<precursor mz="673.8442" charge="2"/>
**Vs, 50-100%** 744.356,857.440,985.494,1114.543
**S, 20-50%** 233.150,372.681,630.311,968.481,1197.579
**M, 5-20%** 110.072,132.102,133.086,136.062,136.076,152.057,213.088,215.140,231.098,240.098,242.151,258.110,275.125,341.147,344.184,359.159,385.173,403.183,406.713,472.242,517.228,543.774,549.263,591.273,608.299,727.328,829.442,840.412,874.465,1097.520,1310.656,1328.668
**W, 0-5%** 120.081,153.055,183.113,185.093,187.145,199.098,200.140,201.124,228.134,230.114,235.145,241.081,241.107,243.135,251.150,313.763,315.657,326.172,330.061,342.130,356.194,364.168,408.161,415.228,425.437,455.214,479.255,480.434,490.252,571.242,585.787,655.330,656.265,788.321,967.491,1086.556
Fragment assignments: 132.10 y1 +L, 233.15 y2 +T, 490.25 y4 +QE, 275.13 b2 +HH, 403.18 b3 +Q, 517.23 b4 +N, 630.31 b5 +L, 315.66 b5(2+), 744.36 b6 +N, 372.68 b6(2+), 857.44 b7 +L, 985.49 b8 +Q, 1114.54 b9 +E, 608.30 b10(2+) +T, 215.14 y2-H2O, 344.18 y3-H2O, 472.24 y4-H2O, 385.17 b3-H2O, 727.33 b6-NH3, 364.17 b6-NH3(2+), 840.41 b7-NH3, 967.49 b8-H2O, 1097.52 b9-NH3, 549.26 b9-NH3(2+), 1197.58 b10-H2O, 829.44 a7, 200.14 int(NL-CO), 213.09 int(ET-H2O), 228.13 int(NL), 230.11 int(QE-CO), 231.10 int(ET), 240.10 int(QE-H2O), 242.15 int(LQ), 258.11 int(QE), 341.15 int(QET-H2O), 356.19 int(QNL), 359.16 int(QET), 110.07 imm H
Best candidate: HHQNLNLQETL
Reliability: 0.99
Alternatives: none close
Mods: none | Theoretical neutral mass: 1345.6739 Da | Error: -0.0 ppm | Bonds covered: 9 of 10 | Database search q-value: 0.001 | Source protein: Oxidized low-density lipoprotein receptor 1 (OLR1, P78380) | Residues: 124-134 | Species: Homo sapiens | Observed mass: 1345.674 Da | Order not fixed by the main ion series: none

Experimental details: The sample was taken from Homo sapiens. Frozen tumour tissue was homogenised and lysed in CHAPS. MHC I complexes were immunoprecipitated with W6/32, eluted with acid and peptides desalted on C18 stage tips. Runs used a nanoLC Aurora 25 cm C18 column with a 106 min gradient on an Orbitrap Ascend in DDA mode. Recorded for this sample: material: primary tumor tissue (colon); clinical group: colorectal adenocarcinoma; extract: HLA class I peptides (W6/32 immunoprecipitation). Digestion: none; peptides measured without protease treatment. Instrument of acquisition: Orbitrap Ascend.